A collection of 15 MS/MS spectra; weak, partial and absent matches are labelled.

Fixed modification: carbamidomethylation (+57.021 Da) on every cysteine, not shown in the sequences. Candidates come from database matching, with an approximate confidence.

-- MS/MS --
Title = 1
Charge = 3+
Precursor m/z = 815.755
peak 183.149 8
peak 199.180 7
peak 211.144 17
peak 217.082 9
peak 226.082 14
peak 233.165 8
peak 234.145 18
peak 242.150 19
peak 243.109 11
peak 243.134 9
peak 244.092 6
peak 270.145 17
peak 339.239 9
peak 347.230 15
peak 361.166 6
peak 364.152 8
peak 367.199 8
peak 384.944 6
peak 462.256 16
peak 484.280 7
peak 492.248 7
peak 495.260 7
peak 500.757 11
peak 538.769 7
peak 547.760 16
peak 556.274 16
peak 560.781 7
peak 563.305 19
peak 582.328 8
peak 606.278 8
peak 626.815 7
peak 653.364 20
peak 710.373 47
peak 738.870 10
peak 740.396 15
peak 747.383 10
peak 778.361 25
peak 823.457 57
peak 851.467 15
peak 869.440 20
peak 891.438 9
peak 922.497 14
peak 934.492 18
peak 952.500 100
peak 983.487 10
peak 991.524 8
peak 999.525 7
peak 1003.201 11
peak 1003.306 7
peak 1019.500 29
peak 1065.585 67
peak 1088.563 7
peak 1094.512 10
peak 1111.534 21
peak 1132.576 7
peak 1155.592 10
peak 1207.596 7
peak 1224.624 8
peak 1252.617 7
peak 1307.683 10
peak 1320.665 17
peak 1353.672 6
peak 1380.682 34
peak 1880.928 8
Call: [Formyl]-QIPLKNEASENQLEIFTDISK, 90%
Peak annotations: y2 = 234.145; y3 = 347.230; y4 = 462.256; y5 = 563.305; y6 = 710.373; y7 = 823.457; y8 = 952.500; y9 = 1065.585; y11 = 1307.683; y17^2 = 983.487; y19^2 = 1088.563; b2 = 270.145; b3 = 367.199; b7 = 851.467; b8 = 922.497; b11 = 1252.617; b11^2 = 626.815; b12 = 1380.682; b13^2 = 747.383; y8-H2O = 934.492; b9-H2O = 991.524; b10-H2O^2 = 560.781; b13-NH3^2 = 738.870; a2 = 242.150; a11 = 1224.624; int(IP-CO) = 183.149; int(IP) = 211.144; int(SE) = 217.082; int(NE-H2O) = 226.082; int(NQ) = 243.109; int(LE) = 243.134; int(NE) = 244.092; int(PLK) = 339.239; int(FTD) = 364.152; int(QLEI) = 484.280; int(PLKNE) = 582.328; int(PLKNEA) = 653.364

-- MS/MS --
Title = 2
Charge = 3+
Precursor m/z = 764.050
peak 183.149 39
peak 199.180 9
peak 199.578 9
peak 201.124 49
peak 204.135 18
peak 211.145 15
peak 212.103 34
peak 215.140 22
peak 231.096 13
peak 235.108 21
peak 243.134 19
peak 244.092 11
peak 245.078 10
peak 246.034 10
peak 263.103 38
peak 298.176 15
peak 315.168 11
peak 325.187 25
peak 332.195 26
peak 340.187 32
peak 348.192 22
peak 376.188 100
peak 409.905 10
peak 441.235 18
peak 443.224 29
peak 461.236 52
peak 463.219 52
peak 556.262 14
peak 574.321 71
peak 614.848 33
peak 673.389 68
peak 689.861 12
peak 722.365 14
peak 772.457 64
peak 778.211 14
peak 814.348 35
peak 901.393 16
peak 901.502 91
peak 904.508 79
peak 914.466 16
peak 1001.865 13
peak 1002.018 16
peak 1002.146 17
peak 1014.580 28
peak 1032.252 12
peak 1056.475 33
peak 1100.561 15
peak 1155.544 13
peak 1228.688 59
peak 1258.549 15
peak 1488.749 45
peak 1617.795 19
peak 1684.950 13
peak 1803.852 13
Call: [Formyl]-SFLSPLETDEEIEVVIEQGK, 65%; S[Formyl]FLSPLETDEEIEVVIEQGK, 15%
Peak annotations for the leading candidate: y2 = 204.135; y3 = 332.195; y4 = 461.236; y5 = 574.321; y6 = 673.389; y7 = 772.457; y8 = 901.502; y9 = 1014.580; y13 = 1488.749; y14 = 1617.795; y16^2 = 914.466; b2 = 263.103; b3 = 376.188; b4 = 463.219; y3-NH3 = 315.168; y4-H2O = 443.224; b11-H2O = 1258.549; a2 = 235.108; a3 = 348.192; int(PL-CO) = 183.149; int(LS) = 201.124; int(PL) = 211.145; int(LE-CO) = 215.140; int(ET) = 231.096; int(LE) = 243.134; int(DE) = 245.078; int(LSP) = 298.176; int(PLE) = 340.187; int(PLET) = 441.235; int(PLETD) = 556.262

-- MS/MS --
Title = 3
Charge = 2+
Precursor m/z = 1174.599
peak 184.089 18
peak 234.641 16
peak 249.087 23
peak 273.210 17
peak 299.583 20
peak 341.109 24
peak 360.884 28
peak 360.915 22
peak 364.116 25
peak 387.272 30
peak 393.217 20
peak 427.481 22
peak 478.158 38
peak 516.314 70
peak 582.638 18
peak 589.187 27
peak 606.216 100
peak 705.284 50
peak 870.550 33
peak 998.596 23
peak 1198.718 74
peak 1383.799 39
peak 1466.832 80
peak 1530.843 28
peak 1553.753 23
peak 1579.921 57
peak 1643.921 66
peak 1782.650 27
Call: [Formyl]-GYDNQVIM[Oxidation]NASLQQLIEVLR, 85%
Peak annotations: y3 = 387.272; y4 = 516.314; y7 = 870.550; y8 = 998.596; y10 = 1198.718; y12 = 1383.799; y13 = 1530.843; y14 = 1643.921; b2 = 249.087; b3 = 364.116; b4 = 478.158; b5 = 606.216; b6 = 705.284; y13-CH4SO = 1466.832; y14-CH4SO = 1579.921; b5-NH3 = 589.187

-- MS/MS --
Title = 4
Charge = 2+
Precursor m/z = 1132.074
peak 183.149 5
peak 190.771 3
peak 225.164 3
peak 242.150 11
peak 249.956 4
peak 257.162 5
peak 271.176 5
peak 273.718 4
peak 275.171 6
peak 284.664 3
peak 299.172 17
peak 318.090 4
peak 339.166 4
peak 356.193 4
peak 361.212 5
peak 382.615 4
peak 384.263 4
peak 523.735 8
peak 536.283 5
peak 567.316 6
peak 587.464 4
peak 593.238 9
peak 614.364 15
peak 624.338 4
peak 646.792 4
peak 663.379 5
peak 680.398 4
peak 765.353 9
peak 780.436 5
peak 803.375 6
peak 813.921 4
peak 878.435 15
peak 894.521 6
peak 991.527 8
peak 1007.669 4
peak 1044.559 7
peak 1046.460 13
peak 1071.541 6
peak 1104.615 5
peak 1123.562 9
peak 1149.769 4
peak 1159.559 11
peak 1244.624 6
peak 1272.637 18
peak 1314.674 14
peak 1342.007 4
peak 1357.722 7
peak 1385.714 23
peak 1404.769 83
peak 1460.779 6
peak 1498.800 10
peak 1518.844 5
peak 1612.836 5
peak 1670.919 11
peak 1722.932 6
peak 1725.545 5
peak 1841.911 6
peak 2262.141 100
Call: M[Oxidation]S[Dehydrated]FTQPINEILILNDNFQK, 50%; M[Oxidation]SFT[Dehydrated]QPINEILILNDNFQK, 40%
Peak annotations for the leading candidate: y2 = 275.171; y4 = 536.283; y6 = 765.353; y7 = 878.435; y8 = 991.527; y9 = 1104.615; y12 = 1460.779; y14 = 1670.919; b5 = 593.238; b7 = 803.375; b9 = 1046.460; b10 = 1159.559; b11 = 1272.637; b12 = 1385.714; b13 = 1498.800; b14 = 1612.836; b16 = 1841.911; y2-H2O = 257.162; a12 = 1357.722; p-NH3^2 = 1123.562; int(PINEI) = 567.316; int(PINEIL) = 680.398

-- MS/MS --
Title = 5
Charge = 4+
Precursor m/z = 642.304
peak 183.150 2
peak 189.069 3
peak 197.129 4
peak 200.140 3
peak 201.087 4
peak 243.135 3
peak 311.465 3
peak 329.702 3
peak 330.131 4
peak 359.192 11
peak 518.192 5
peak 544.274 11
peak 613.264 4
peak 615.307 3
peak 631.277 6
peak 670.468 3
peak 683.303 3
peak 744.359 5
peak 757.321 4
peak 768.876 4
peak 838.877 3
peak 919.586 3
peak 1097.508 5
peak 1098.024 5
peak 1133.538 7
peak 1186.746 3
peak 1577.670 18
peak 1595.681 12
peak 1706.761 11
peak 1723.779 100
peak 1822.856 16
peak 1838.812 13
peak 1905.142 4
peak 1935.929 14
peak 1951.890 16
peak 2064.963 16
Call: IGMAEEIVPLFQVAWNDAANPDK plus a calcium ion in place of two protons (+37.947 Da), site not determined, 40%
Peak annotations: y3 = 359.192; y5 = 544.274; y6 = 615.307; y13^2 = 757.321; y15 = 1723.779; y16 = 1822.856; y17 = 1935.929; y18 = 2064.963; y19^2 = 1097.508; b6 = 631.277; b7 = 744.359; b17 = 1951.890; y15-NH3 = 1706.761; b6-H2O = 613.264; int(GM) = 189.069; int(VP) = 197.129; int(AE) = 201.087; int(EI) = 243.135; int(AEE) = 330.131

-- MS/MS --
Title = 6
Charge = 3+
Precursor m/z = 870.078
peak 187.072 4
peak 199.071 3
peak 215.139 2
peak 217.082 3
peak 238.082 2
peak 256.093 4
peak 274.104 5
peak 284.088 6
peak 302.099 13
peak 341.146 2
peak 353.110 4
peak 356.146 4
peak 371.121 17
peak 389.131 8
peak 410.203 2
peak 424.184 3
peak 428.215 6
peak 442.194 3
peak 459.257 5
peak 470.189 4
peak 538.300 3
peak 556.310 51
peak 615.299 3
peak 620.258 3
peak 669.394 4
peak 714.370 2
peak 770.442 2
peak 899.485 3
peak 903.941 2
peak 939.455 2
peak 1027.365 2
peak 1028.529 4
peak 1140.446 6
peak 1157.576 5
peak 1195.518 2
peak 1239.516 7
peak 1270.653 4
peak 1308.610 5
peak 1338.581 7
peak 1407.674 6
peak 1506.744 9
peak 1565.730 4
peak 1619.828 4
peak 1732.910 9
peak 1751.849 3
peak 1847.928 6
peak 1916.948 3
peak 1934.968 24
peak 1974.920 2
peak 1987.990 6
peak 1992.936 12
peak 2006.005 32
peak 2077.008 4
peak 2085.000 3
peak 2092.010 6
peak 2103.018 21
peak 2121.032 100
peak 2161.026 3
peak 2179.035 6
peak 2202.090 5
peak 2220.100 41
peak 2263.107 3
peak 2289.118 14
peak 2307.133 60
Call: DGESVDASDLLVVLEEETLPPSQK, carrying a calcium ion in place of two protons (+37.947 Da) at an undetermined site, 90%
Peak annotations: y4 = 459.257; y5 = 556.310; y6 = 669.394; y7 = 770.442; y8 = 899.485; y9 = 1028.529; y10 = 1195.518; y11 = 1308.610; y12 = 1407.674; y13 = 1506.744; y14 = 1619.828; y15 = 1732.910; y16 = 1847.928; y17 = 1934.968; y18 = 2006.005; y19 = 2121.032; y20 = 2220.100; y21 = 2307.133; b3 = 302.099; b4 = 389.131; y5-H2O = 538.300; y17-H2O = 1916.948; y18-H2O = 1987.990; y19-H2O = 2103.018; y20-H2O = 2202.090; y21-H2O = 2289.118; b3-H2O = 284.088; b4-H2O = 371.121; b5-H2O = 470.189; a3 = 274.104; int(GE) = 187.072; int(ES-H2O) = 199.071; int(TL) = 215.139; int(ES) = 217.082; int(PPSQ) = 410.203

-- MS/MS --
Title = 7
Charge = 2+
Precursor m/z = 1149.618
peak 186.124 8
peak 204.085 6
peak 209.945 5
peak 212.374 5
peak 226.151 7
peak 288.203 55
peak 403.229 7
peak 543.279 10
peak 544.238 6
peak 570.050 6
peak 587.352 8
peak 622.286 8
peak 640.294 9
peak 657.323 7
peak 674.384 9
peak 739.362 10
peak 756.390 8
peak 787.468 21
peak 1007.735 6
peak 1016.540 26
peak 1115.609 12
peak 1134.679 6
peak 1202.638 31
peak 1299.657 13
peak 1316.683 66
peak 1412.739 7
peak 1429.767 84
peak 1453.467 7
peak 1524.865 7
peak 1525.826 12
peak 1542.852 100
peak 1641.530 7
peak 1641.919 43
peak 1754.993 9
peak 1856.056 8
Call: NVNN[Deamidated]TLVILNSVNDLSALDLR, 55%; NVN[Deamidated]NTLVILNSVNDLSALDLR, 35%; N[Deamidated]VNNTLVILNSVNDLSALDLR, 5%
Peak annotations for the leading candidate: y2 = 288.203; y3 = 403.229; y5 = 587.352; y6 = 674.384; y7 = 787.468; y9 = 1016.540; y10 = 1115.609; y11 = 1202.638; y12 = 1316.683; y13 = 1429.767; y14 = 1542.852; y15 = 1641.919; y16 = 1754.993; y17 = 1856.056; b5 = 544.238; b6 = 657.323; b7 = 756.390; y12-NH3 = 1299.657; y13-NH3 = 1412.739; y14-NH3 = 1525.826; b6-NH3 = 640.294; b7-NH3 = 739.362; a2 = 186.124

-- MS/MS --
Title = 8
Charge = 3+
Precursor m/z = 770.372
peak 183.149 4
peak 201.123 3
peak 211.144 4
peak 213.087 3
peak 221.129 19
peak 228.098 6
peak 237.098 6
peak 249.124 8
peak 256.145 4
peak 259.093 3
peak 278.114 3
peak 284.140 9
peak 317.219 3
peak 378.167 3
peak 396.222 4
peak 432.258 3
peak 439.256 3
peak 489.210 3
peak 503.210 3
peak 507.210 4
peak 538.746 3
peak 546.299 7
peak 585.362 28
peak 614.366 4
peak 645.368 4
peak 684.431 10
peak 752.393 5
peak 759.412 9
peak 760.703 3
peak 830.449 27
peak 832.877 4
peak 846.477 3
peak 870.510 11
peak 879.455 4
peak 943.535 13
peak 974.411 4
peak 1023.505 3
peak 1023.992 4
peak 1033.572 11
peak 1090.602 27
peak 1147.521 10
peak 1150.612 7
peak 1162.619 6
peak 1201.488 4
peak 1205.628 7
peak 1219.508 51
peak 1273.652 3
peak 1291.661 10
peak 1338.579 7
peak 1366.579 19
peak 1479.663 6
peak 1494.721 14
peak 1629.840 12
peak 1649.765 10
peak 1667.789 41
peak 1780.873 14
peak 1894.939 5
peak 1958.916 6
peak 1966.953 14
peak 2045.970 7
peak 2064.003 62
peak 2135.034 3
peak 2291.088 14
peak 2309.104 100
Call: SSAPWLPNNVDFIANVNGISR plus a calcium ion in place of two protons (+37.947 Da), site not determined, 90%
Peak annotations: y4 = 432.258; y5 = 546.299; y6 = 645.368; y7 = 759.412; y8 = 830.449; y9 = 943.535; y10 = 1090.602; y15 = 1667.789; y16 = 1780.873; y17 = 1966.953; y18 = 2064.003; y19 = 2135.034; b11 = 1219.508; b12 = 1366.579; b13 = 1479.663; y15-H2O = 1649.765; y18-H2O^2 = 1023.505; y18-NH3^2 = 1023.992; b3-H2O = 228.098; b11-H2O = 1201.488; a12 = 1338.579; p = 2309.104; int(LP-CO) = 183.149; int(IS) = 201.123; int(LP) = 211.144; int(PW-CO) = 256.145; int(PW) = 284.140

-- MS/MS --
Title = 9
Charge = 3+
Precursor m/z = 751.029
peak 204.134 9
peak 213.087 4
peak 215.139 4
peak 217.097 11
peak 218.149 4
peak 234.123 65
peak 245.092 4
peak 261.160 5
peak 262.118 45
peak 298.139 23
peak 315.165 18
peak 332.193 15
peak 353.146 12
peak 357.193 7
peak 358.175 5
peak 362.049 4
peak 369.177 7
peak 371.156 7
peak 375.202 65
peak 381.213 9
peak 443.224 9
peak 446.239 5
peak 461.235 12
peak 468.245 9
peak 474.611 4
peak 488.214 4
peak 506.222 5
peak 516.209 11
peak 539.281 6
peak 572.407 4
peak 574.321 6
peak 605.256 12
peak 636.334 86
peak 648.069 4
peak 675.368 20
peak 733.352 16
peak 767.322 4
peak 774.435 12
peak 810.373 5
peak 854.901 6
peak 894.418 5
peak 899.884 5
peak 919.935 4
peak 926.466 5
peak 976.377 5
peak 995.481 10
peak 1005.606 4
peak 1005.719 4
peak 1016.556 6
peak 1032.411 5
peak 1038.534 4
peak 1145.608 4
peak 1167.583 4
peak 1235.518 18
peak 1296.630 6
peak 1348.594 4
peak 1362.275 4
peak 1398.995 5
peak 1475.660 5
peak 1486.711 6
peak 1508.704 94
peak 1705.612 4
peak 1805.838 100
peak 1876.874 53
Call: NFLAPAEPDEEIEVTIEQGK and a sodium ion in place of a proton (+21.982 Da), position not fixed by the fragments, 90%
Peak annotations: y2 = 204.134; y3 = 332.193; y4 = 461.235; y5 = 574.321; y6 = 675.368; y7 = 774.435; y9 = 1016.556; y10 = 1145.608; y11 = 1296.630; y13 = 1508.704; y15^2 = 854.901; y16 = 1805.838; y17 = 1876.874; y18^2 = 995.481; b2 = 262.118; b3 = 375.202; b4 = 446.239; b11 = 1235.518; b12 = 1348.594; y3-NH3 = 315.165; y4-H2O = 443.224; y14-H2O^2 = 810.373; y16-H2O^2 = 894.418; b2-NH3 = 245.092; b3-H2O = 357.193; b3-NH3 = 358.175; a2 = 234.123; int(PD) = 213.087; int(TI) = 215.139; int(FL) = 261.160; int(PAE) = 298.139; int(APAE) = 369.177

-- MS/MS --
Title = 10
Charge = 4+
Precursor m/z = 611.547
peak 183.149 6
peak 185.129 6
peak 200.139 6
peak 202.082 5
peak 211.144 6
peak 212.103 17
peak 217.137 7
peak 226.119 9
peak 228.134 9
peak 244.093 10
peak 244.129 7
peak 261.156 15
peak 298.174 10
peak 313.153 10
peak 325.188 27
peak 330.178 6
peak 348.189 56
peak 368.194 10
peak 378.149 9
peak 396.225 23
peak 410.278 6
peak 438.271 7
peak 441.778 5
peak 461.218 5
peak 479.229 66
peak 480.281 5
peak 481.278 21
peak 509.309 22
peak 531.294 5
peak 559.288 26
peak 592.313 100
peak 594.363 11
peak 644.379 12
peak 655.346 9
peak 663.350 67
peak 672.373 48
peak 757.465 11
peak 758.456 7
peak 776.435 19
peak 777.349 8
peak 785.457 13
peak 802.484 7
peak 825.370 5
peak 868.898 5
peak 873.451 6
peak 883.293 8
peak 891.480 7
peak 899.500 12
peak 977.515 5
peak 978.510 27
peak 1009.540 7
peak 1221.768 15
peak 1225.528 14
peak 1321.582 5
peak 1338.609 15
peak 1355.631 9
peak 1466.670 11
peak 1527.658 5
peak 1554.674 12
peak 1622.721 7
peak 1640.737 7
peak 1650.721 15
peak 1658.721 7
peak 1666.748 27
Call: IPNLAYINWNDQSNLALMSNK and an aluminium ion in place of three protons (+23.958 Da), position not fixed by the fragments, 90%
Peak annotations: y2 = 261.156; y3 = 348.189; y4 = 479.229; y5 = 592.313; y6 = 663.350; y7 = 776.435; y9 = 977.515; y14 = 1658.721; b2 = 211.144; b3 = 325.188; b4 = 438.271; b5 = 509.309; b6 = 672.373; b7 = 785.457; b8 = 899.500; b11 = 1338.609; b12 = 1466.670; y2-NH3 = 244.129; y3-H2O = 330.178; y4-H2O = 461.218; y8-NH3 = 873.451; y13-NH3 = 1527.658; b6-NH3 = 655.346; b11-NH3 = 1321.582; b14-NH3 = 1650.721; a2 = 183.149; a4 = 410.278; a6 = 644.379; a7 = 757.465; int(LA) = 185.129; int(NL-CO) = 200.139; int(SN) = 202.082; int(PN) = 212.103; int(NL) = 228.134; int(PNLA) = 396.225; int(PNLAY) = 559.288

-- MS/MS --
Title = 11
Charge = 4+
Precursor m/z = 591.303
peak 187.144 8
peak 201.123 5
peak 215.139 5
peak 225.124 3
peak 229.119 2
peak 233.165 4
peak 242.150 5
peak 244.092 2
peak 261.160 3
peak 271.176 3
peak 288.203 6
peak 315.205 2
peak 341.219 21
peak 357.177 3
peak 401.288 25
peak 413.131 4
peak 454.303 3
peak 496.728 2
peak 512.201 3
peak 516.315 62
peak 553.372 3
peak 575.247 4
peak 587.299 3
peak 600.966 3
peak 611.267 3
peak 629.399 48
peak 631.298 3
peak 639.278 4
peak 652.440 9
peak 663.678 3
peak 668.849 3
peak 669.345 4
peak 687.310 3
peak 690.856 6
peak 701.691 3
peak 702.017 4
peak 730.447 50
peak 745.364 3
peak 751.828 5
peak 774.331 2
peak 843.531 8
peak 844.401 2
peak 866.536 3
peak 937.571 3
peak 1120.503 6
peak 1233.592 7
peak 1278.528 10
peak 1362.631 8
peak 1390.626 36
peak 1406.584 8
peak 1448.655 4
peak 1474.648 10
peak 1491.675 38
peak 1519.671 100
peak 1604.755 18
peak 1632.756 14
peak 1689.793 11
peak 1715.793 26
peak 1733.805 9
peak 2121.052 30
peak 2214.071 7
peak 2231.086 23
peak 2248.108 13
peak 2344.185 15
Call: IQDINANNVGALEELTLDILR + a calcium ion in place of two protons (+37.947 Da) (site open), 90%
Peak annotations: y2 = 288.203; y3 = 401.288; y4 = 516.315; y5 = 629.399; y5^2 = 315.205; y6 = 730.447; y7 = 843.531; y12^2 = 690.856; y19 = 2121.052; b2 = 242.150; b3 = 357.177; b13 = 1390.626; b14 = 1519.671; b15 = 1632.756; b16 = 1733.805; y2-NH3 = 271.176; y20-H2O = 2231.086; b2-NH3 = 225.124; b16-H2O = 1715.793; a13 = 1362.631; a14 = 1491.675; a15 = 1604.755; int(LT-CO) = 187.144; int(DI-CO) = 201.123; int(LT) = 215.139; int(DI) = 229.119; int(QD) = 244.092; int(VGAL) = 341.219

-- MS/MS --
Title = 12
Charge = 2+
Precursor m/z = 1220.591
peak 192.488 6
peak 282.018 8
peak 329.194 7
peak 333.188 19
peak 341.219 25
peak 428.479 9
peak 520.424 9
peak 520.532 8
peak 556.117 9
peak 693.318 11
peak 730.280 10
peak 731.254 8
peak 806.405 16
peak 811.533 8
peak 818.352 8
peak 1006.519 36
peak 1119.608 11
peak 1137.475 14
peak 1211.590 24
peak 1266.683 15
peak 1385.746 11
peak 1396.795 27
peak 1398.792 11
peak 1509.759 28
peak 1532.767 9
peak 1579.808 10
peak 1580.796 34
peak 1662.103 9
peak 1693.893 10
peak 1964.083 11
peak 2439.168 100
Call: QANGNFDIANEFISILSSAN[Deamidated]GTR, 90%
Peak annotations: y3 = 333.188; y7 = 693.318; y8 = 806.405; y10 = 1006.519; y11 = 1119.608; y12 = 1266.683; y14 = 1509.759; y15 = 1580.796; y16 = 1693.893; b7-NH3 = 730.280; p-H2O^2 = 1211.590

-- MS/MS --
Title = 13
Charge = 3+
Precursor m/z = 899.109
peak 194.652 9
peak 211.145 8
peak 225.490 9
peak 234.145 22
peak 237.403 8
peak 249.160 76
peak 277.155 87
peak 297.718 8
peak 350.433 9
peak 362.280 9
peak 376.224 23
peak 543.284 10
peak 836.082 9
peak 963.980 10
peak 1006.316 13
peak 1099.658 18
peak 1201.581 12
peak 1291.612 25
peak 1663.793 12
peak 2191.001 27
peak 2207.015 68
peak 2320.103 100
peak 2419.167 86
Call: LYVISDNIIQQVNFMSWASTLSK with a calcium ion in place of two protons (+37.947 Da) (unlocalised), 40%
Peak annotations: y2 = 234.145; y19 = 2207.015; y20 = 2320.103; y21 = 2419.167; y22^2 = 1291.612; b2 = 277.155; b3 = 376.224; y21-NH3^2 = 1201.581; a2 = 249.160

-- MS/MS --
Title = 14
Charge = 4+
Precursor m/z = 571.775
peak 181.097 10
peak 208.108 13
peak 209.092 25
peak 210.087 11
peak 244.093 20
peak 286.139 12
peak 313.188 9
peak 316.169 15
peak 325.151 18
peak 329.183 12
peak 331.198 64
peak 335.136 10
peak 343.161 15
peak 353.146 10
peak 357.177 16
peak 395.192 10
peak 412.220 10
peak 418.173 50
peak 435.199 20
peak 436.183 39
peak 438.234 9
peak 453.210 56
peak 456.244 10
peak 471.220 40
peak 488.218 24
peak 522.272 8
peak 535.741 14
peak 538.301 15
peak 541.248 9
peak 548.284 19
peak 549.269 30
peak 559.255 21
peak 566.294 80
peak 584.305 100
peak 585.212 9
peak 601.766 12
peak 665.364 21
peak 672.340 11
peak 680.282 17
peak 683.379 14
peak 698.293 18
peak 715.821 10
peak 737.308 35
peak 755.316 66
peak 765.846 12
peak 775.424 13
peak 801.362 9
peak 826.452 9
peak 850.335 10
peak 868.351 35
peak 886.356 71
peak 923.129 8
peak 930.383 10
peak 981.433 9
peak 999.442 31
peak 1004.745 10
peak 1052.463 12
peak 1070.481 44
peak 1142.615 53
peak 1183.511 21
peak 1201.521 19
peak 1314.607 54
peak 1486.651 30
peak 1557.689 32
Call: QPGSTIVAGDIMAIMTLDDPSK and an aluminium ion in place of three protons (+23.958 Da), position not fixed by the fragments, 40%
Peak annotations: y3 = 331.198; y5 = 585.212; y6 = 698.293; y8 = 930.383; y14^2 = 765.846; y15^2 = 801.362; b5 = 471.220; b6 = 584.305; b7 = 683.379; y3-H2O = 313.188; y6-H2O = 680.282; b2-H2O = 208.108; b2-NH3 = 209.092; b4-NH3 = 353.146; b5-H2O = 453.210; b6-H2O = 566.294; b7-H2O = 665.364; int(AGD) = 244.093; int(GDI) = 286.139; int(IMA) = 316.169; int(PGST) = 343.161; int(AGDI) = 357.177; int(PGSTI) = 456.244

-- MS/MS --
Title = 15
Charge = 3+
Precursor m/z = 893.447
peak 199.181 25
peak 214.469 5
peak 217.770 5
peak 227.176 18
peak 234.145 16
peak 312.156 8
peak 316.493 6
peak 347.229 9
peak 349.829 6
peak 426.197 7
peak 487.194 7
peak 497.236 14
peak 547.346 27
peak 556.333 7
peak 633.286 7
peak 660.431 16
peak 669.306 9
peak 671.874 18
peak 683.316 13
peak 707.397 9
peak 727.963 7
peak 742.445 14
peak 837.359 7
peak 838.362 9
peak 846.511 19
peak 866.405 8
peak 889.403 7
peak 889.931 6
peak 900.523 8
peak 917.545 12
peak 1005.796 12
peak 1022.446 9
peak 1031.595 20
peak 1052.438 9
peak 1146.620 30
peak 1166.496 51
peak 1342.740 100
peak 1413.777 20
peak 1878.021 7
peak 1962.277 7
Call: LLESLLDSQNVAPVDNAWISLISK plus an iron(III) ion in place of three protons (+52.911 Da), site not determined, 90%
Peak annotations: y2 = 234.145; y3 = 347.229; y5 = 547.346; y6 = 660.431; y7 = 846.511; y8 = 917.545; y9 = 1031.595; y10 = 1146.620; y12 = 1342.740; y12^2 = 671.874; y13 = 1413.777; y13^2 = 707.397; b2 = 227.176; b5 = 556.333; b7 = 837.359; b10 = 1166.496; y8-NH3 = 900.523; a2 = 199.181; int(PVD) = 312.156; int(PVDN) = 426.197; int(DNAW) = 487.194; int(PVDNA) = 497.236; int(PVDNAW) = 683.316

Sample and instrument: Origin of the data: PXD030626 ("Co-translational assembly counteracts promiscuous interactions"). Material from Saccharomyces cerevisiae was analysed. The proteins were cleaved with trypsin. What were the spectra measured on? Orbitrap Fusion Lumos. Fragment peaks have been charge-reduced to 1+ wherever their charge could be determined.